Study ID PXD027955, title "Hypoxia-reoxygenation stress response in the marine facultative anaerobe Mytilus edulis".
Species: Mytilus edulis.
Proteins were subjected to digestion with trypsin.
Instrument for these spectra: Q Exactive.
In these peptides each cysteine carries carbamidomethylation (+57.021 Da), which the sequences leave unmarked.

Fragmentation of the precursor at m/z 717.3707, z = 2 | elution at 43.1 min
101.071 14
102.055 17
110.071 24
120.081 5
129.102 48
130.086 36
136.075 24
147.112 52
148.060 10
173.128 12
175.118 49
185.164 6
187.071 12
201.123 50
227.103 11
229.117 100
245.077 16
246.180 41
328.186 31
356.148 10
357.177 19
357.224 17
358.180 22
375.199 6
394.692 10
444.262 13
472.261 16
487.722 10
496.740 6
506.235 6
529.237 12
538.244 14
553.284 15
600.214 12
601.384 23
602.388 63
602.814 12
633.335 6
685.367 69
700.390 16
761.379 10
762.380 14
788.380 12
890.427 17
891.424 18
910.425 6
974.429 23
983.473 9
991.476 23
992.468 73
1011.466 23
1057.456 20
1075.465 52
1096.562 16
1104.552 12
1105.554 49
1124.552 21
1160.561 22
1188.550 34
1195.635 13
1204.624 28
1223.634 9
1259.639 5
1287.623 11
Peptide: SIRPM[+15.9949]DEETIVK
Confidence: very strong
Alternatives: -
Calculated monoisotopic mass: 1432.7232 Da | Bonds covered: 6 of 11 | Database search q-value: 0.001 | Order not shown by the fragments: S1-I2, P4-E8
Fragment annotation: 685.367 parent-CH4SO++; 147.112 y1; 1075.465 b9; 201.123 b2; 129.102 y1-H2O; 246.180 y2; 130.086 y1-NH3; 1188.550 b10; 1011.466 b9-CH4SO; 974.429 b8; 1160.561 a10; 1124.552 b10-CH4SO; 1057.456 b9-H2O; 102.055 immonium E; 357.224 b3; 700.390 y6-H2O; 538.244 b9++; 173.128 a2; 529.237 b9-H2O++; 1287.623 b11; 487.722 b8++; 910.425 b8-CH4SO